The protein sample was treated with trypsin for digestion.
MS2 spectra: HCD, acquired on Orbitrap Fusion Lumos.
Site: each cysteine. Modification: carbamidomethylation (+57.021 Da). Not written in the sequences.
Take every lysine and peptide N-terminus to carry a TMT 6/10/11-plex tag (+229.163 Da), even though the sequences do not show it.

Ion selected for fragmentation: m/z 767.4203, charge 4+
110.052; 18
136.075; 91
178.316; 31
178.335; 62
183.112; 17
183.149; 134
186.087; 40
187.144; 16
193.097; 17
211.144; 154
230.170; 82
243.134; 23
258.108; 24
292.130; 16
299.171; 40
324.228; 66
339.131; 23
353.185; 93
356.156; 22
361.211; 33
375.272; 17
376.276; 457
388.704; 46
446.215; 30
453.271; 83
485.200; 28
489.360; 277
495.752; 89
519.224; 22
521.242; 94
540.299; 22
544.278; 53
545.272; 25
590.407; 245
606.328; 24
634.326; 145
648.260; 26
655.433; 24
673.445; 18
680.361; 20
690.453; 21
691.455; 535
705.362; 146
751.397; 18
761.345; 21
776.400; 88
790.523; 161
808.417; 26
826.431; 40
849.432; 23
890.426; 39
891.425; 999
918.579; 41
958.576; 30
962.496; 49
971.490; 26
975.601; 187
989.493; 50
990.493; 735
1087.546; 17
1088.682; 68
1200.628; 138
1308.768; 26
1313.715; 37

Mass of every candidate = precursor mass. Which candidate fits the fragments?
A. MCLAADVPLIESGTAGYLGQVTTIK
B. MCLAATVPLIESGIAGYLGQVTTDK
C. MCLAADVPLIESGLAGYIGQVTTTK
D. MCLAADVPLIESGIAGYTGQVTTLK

The peptide is MCLAADVPLIESGTAGYLGQVTTIK (A).

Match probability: 99%
Assignments:
- 136.08: immonium Y
- 183.15: internal PL-CO
- 186.09: internal GQ
- 211.14: internal PL
- 230.17: intact tag
- 243.13: internal IE
- 258.11: internal AAD
- 292.13: internal AGY
- 299.17: internal LGQ
- 324.23: internal PLI
- 361.21: b1
- 376.28: y1
- 453.27: internal PLIE
- 489.36: y2
- 521.24: b2
- 540.30: internal PLIES
- 590.41: y3
- 606.33: a3
- 634.33: b3
- 673.45: y4-H2O
- 691.46: y4
- 705.36: b4
- 776.40: b5
- 790.52: y5
- 891.43: b6
- 918.58: y6
- 958.58: y7-NH3
- 962.50: a7
- 975.60: y7
- 990.49: b7
- 1087.55: b8
- 1088.68: y8
- 1200.63: b9
- 1308.77: y10
- 1313.72: b10